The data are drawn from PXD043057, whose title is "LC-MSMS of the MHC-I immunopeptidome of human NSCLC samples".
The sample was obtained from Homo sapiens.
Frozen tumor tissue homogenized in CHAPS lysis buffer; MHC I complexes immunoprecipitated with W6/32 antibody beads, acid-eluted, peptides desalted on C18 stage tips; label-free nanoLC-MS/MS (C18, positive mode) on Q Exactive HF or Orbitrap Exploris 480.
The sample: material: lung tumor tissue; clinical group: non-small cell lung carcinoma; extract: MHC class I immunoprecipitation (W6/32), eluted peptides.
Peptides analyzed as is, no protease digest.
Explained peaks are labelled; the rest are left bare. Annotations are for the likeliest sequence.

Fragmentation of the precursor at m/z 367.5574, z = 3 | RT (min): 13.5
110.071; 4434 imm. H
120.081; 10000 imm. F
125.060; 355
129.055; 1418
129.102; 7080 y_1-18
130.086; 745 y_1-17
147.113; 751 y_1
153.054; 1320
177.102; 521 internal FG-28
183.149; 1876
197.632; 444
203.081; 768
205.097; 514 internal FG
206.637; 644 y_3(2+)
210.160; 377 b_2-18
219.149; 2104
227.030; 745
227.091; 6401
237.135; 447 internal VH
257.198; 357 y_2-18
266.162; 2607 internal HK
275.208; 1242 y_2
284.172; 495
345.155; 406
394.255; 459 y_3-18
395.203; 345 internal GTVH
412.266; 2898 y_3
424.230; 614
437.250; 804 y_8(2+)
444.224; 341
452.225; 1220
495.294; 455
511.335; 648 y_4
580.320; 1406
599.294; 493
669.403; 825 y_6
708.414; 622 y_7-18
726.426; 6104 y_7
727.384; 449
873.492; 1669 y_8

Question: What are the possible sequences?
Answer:
1. KVFGGTVHKK: 99%

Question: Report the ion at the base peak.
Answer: m/z: 120.081 | Ion: imm. F | Description: the immonium ion of phenylalanine

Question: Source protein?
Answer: GMP synthase [glutamine-hydrolyzing] (GMPS, P49915), residues 112 to 121.

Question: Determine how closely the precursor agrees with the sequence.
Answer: The error is +0.1 ppm, given a calculated m/z of 367.5573.

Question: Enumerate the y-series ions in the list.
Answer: y1, y2, y3, y4, y6, y7 and y8.